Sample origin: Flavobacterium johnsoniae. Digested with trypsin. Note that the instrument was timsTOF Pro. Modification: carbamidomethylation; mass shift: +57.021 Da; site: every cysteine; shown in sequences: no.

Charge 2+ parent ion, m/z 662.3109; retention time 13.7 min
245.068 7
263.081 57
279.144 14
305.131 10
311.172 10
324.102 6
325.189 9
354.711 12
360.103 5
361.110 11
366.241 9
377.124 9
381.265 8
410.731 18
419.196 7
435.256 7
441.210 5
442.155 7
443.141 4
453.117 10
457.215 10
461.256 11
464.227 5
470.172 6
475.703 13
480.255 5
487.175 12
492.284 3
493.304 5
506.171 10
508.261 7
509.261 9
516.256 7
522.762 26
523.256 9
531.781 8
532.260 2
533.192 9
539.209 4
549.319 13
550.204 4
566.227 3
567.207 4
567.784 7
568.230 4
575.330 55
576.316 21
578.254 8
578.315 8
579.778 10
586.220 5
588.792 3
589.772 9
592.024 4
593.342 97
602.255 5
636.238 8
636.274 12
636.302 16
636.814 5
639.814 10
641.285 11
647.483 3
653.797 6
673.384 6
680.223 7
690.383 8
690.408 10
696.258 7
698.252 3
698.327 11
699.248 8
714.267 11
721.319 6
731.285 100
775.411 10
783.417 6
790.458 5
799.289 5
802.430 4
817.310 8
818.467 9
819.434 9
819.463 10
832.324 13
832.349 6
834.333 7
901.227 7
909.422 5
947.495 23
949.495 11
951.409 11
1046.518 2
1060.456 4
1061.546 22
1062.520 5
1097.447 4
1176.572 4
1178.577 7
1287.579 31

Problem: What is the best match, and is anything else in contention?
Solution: LLHQTPQENDE
Reliability: 99%

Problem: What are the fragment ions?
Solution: 360.10 = y3-NH3 | 377.12 = y3 | 464.23 = int HQTP | 480.26 = int LHQT | 487.18 = int QEND | 492.28 = b4 | 506.17 = y4 | 522.76 = b9-NH3^2 | 575.33 = b5-H2O | 576.32 = b5-NH3 | 579.78 = b10-H2O^2 | 588.79 = b10^2 | 593.34 = b5 | 653.80 = p-NH3^2 | 690.38 = b6 | 714.27 = y6-NH3 | 731.29 = y6 | 790.46 = a7 | 818.47 = b7 | 832.32 = y7 | 947.50 = b8 | 1061.55 = b9 | 1097.45 = y9 | 1176.57 = b10